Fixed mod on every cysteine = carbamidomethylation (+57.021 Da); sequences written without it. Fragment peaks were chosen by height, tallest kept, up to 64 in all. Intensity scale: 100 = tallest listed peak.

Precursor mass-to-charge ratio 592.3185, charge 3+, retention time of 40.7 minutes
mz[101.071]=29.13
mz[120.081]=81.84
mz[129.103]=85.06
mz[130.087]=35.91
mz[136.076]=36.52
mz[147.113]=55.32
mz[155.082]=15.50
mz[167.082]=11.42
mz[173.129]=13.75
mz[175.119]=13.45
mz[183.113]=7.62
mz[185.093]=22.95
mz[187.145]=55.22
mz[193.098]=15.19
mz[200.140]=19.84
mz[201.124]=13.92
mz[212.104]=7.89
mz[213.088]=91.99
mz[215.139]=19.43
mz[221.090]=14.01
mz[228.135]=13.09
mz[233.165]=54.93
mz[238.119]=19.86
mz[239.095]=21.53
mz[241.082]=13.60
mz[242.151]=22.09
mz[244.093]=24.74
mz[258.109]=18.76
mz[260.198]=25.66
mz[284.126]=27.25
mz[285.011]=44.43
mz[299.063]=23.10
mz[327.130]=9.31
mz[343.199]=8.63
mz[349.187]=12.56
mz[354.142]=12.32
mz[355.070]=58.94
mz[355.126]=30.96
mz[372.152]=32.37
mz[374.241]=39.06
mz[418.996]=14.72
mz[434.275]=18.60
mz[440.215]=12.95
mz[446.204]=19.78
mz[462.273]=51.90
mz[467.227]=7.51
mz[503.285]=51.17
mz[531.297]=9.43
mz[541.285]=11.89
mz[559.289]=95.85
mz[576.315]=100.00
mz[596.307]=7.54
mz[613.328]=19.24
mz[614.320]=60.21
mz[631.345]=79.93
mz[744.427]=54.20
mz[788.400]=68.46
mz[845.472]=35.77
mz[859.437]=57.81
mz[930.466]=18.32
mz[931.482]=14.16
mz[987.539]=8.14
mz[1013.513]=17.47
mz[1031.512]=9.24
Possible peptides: {"KGYINPDAATLQENIK": "99%"}
Formula: C78H127N21O26
Precursor mass error: +4.3 ppm
Residues the ladder does not order: K1-Y3, P6-D7
Fragment ions:
* 147.113 = y1 +K
* 260.198 = y2 +I
* 374.241 = y3 +N
* 503.285 = y4 +E
* 631.345 = y5 +Q
* 744.427 = y6 +L
* 845.472 = y7 +T
* 987.539 = y9 +AA
* 349.187 = b3 +KGY
* 462.273 = b4 +I
* 576.315 = b5 +N
* 788.400 = b7 +PD
* 859.437 = b8 +A
* 930.466 = b9 +A
* 1031.512 = b10 +T
* 129.103 = y1-H2O
* 130.087 = y1-NH3
* 613.328 = y5-H2O
* 614.320 = y5-NH3
* 559.289 = b5-NH3
* 1013.513 = b10-H2O
* 434.275 = a4
* 185.093 = int. PD-CO
* 187.145 = int. TL-CO
* 200.140 = int. IN-CO
* 212.104 = int. NP
* 213.088 = int. PD
* 215.139 = int. TL
* 228.135 = int. IN
* 242.151 = int. LQ
* 244.093 = int. EN
* 258.109 = int. QE
* 284.126 = int. PDA
* 327.130 = int. NPD
* 343.199 = int. TLQ
* 354.142 = int. QEN-H2O
* 372.152 = int. QEN
* 440.215 = int. INPD
* 101.071 = imm(Q)
* 136.076 = imm(Y)

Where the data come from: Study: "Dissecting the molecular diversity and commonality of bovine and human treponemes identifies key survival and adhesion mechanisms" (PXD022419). The sample: material: cell pellet. Proteins were digested with trypsin. Which instrument? Q Exactive.